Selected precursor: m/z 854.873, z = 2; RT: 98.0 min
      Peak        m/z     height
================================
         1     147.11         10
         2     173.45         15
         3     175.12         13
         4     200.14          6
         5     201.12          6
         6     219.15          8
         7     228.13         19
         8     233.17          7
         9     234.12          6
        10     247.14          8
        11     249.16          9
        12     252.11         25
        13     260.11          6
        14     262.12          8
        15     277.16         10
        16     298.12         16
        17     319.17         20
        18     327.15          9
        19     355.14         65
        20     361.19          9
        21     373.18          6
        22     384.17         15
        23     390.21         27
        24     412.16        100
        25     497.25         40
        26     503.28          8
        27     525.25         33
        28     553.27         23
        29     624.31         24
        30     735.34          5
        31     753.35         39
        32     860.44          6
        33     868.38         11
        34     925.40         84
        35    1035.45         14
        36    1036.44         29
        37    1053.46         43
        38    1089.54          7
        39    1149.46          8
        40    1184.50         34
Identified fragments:
- 175.12: y(1)
- 319.17: y(3)
- 390.21: y(4)
- 553.27: y(5)
- 624.31: y(6)
- 753.35: y(7)
- 868.38: y(8)
- 925.40: y(9)
- 1053.46: y(10)
- 1184.50: y(11)
- 298.12: b(2)
- 355.14: b(3)
- 412.16: b(4)
- 525.25: b(5)
- 373.18: y(4)-NH3
- 735.34: y(7)-H2O
- 1035.45: y(10)-H2O
- 1036.44: y(10)-NH3
- 327.15: a(3)
- 384.17: a(4)
- 497.25: a(5)
- 228.13: internal GGL
- 260.11: internal MQ
Best hit: (pyro)-QWGGLMQGDEAYAGSR
Chance of being right: 99%
Elemental formula: C73H105N21O25S
Calculated monoisotopic mass: 1707.7311 Da
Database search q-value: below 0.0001
From protein: Tyrosine phenol-lyase (tpl, Q8RHM6)
Position in protein: 63-78
Taxon: Fusobacterium nucleatum
Observed mass: 1707.731 Da

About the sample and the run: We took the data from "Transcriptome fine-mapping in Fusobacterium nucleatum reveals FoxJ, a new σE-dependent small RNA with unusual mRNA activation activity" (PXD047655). Sample source (organism): Fusobacterium nucleatum subsp. nucleatum ATCC 23726. Peptides were produced with trypsin as the protease. Instrument used: Orbitrap Fusion. Fragmentation used: HCD.